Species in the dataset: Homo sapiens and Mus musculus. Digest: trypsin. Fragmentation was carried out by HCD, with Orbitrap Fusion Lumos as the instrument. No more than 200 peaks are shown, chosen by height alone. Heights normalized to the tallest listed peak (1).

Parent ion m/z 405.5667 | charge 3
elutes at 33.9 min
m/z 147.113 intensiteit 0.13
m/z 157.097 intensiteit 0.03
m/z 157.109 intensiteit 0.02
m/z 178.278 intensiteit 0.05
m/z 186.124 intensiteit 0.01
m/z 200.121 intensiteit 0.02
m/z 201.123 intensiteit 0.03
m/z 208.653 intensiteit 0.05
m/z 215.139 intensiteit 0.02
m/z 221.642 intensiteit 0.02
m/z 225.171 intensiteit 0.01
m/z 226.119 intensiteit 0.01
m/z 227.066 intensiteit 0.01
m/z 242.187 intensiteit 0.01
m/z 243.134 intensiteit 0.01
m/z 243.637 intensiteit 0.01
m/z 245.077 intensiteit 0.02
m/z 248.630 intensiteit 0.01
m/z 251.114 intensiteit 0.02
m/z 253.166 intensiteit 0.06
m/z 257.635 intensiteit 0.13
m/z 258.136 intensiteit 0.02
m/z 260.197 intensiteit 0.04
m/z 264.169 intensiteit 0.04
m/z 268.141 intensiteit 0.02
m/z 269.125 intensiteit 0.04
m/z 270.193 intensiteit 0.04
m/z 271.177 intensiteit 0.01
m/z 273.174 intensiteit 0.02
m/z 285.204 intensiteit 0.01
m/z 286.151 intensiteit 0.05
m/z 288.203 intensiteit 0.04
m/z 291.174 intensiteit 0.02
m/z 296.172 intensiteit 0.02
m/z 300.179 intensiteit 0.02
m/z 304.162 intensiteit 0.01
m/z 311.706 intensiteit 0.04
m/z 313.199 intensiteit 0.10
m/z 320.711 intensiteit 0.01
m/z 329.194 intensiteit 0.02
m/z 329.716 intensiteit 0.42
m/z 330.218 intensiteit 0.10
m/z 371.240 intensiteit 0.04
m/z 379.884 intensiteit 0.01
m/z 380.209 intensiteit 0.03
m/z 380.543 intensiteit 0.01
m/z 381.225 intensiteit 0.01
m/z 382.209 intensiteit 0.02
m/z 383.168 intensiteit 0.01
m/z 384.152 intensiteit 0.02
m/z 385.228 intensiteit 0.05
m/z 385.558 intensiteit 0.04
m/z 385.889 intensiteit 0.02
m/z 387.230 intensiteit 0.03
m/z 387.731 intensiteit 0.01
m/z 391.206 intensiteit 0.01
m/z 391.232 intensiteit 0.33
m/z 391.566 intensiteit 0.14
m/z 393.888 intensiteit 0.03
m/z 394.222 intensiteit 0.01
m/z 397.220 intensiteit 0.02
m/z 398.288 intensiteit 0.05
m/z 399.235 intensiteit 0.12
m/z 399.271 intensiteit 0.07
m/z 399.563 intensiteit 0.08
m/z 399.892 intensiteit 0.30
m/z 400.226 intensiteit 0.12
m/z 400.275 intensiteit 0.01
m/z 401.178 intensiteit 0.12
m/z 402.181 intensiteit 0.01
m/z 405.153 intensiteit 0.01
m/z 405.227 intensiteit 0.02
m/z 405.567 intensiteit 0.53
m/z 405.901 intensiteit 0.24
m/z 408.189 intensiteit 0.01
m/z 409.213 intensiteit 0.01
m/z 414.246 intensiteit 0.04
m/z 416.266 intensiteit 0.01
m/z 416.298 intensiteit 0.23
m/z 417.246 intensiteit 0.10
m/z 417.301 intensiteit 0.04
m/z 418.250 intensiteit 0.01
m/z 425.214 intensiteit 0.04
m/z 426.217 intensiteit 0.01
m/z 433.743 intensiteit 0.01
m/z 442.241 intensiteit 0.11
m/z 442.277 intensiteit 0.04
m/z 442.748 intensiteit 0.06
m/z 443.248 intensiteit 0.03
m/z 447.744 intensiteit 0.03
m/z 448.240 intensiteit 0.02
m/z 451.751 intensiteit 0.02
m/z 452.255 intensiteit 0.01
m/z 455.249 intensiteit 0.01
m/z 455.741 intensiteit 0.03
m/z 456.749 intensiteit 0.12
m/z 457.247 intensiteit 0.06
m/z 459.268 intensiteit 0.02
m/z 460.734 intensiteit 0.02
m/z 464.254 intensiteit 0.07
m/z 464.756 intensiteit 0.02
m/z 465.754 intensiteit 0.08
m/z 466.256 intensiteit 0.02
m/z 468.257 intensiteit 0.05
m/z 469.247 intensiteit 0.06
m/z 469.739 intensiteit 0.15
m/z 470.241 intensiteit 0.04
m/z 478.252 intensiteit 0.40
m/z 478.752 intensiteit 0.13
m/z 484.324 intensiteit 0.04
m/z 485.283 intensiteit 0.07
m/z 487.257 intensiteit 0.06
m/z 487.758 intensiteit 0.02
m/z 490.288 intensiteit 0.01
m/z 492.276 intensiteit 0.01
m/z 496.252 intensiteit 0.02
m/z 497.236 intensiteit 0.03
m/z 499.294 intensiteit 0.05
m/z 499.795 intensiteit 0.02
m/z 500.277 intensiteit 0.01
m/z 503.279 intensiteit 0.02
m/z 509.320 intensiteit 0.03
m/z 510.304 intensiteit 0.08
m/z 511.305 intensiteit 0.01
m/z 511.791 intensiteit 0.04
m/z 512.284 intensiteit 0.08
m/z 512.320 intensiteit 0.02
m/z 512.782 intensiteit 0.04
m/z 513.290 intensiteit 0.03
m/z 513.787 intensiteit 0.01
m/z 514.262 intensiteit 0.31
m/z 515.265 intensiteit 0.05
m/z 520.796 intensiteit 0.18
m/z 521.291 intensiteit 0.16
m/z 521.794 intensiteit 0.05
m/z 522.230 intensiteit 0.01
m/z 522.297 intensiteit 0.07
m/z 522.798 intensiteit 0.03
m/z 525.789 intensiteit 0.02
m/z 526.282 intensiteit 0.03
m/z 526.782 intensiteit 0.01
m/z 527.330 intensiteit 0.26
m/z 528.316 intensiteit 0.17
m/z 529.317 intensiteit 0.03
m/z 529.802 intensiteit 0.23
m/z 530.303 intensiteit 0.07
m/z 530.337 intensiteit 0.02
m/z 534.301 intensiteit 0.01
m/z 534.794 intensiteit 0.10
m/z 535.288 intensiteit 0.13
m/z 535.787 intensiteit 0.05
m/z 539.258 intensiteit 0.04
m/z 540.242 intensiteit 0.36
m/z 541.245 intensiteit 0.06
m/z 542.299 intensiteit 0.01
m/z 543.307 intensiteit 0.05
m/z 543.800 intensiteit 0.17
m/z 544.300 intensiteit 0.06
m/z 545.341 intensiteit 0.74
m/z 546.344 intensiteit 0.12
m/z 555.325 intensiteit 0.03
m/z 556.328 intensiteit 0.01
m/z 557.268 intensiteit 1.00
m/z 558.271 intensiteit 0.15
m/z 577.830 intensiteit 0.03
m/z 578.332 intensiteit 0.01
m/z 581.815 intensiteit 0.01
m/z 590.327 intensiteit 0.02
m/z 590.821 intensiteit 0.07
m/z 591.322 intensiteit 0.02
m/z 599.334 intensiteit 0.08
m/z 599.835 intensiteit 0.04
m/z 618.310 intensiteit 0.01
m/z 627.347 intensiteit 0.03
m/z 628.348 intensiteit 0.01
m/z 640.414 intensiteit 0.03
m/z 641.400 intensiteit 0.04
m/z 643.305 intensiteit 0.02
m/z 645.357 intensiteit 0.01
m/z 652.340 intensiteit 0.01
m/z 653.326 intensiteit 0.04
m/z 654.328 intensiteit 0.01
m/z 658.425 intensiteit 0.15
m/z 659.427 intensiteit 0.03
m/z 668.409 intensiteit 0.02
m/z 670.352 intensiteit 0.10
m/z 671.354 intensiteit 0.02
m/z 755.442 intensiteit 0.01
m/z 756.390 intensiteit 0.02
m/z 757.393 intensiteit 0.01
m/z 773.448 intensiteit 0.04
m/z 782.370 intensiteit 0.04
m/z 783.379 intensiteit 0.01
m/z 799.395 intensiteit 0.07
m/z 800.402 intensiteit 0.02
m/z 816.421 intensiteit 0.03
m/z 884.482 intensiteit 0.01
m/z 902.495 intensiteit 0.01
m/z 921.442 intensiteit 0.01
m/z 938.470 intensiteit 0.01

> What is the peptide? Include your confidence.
{"[Carbamyl]-LREDLERLK": 0.90}

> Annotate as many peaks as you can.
{"147.11": "y1", "260.20": "y2", "416.30": "y3", "208.65": "y3²⁺", "545.34": "y4", "273.17": "y4²⁺", "658.43": "y5", "329.72": "y5²⁺", "773.45": "y6", "387.23": "y6²⁺", "902.50": "y7", "451.75": "y7²⁺", "529.80": "y8²⁺", "157.10": "b1", "313.20": "b2", "442.24": "b3", "557.27": "b4", "670.35": "b5", "799.40": "b6", "478.25": "b7²⁺", "534.79": "b8²⁺", "242.19": "y2-H2O", "398.29": "y3-H2O", "399.27": "y3-NH3", "527.33": "y4-H2O", "528.32": "y4-NH3", "264.17": "y4-H2O²⁺", "640.41": "y5-H2O", "641.40": "y5-NH3", "320.71": "y5-H2O²⁺", "755.44": "y6-H2O", "884.48": "y7-H2O", "520.80": "y8-H2O²⁺", "521.29": "y8-NH3²⁺", "296.17": "b2-NH3", "425.21": "b3-NH3", "539.26": "b4-H2O", "540.24": "b4-NH3", "652.34": "b5-H2O", "653.33": "b5-NH3", "782.37": "b6-NH3", "938.47": "b7-NH3", "469.25": "b7-H2O²⁺", "469.74": "b7-NH3²⁺", "525.79": "b8-H2O²⁺", "526.28": "b8-NH3²⁺", "285.20": "a2", "414.25": "a3", "399.56": "prec-H2O³⁺", "399.89": "prec-NH3³⁺", "405.57": "prec³⁺", "215.14": "LE-CO internal", "227.07": "ED-H2O internal", "243.13": "LE internal", "245.08": "ED internal", "268.14": "RE-H2O internal", "270.19": "RL internal", "286.15": "RE internal", "381.23": "LER-H2O internal", "383.17": "RED-H2O internal", "399.24": "LER internal", "401.18": "RED internal", "512.32": "LERL internal", "514.26": "REDL internal", "330.22": "y5²⁺ M+1", "387.73": "y6²⁺ M+1", "400.23": "prec-NH3³⁺ M+1", "402.18": "RED internal M+1", "405.90": "prec³⁺ M+1", "417.30": "y3 M+1", "426.22": "b3-NH3 M+1", "443.25": "b3 M+1", "452.26": "y7²⁺ M+1", "470.24": "b7-NH3²⁺ M+1", "478.75": "b7²⁺ M+1", "515.27": "REDL internal M+1", "521.79": "y8-NH3²⁺ M+1", "526.78": "b8-NH3²⁺ M+1", "529.32": "y4-NH3 M+1", "530.30": "y8²⁺ M+1", "541.25": "b4-NH3 M+1", "546.34": "y4 M+1", "558.27": "b4 M+1", "654.33": "b5-NH3 M+1", "659.43": "y5 M+1", "671.35": "b5 M+1", "783.38": "b6-NH3 M+1", "800.40": "b6 M+1"}

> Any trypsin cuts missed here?
Yes, 2: after R2 and R7.